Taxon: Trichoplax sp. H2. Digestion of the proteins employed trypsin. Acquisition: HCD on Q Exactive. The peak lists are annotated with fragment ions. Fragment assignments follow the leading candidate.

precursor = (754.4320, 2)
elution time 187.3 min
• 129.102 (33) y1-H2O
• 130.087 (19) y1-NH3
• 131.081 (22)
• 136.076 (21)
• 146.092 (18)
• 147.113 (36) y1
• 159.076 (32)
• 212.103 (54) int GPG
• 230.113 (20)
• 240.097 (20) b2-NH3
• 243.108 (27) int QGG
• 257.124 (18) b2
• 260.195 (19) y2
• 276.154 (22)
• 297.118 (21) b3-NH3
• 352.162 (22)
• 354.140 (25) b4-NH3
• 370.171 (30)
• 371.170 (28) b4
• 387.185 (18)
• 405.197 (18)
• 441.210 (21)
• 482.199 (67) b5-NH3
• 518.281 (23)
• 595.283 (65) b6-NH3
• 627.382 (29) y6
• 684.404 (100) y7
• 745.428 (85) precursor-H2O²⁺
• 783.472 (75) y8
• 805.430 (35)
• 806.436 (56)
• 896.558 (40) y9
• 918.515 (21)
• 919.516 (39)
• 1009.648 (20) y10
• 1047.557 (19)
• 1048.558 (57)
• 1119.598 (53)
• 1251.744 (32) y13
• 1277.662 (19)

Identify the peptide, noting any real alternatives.
QQGGQLIVGPGNVLK (prob. 99%)

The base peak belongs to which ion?
You are looking at y7 at m/z 684.404, which corresponds to the last 7 residues (GPGNVLK), charge 1+.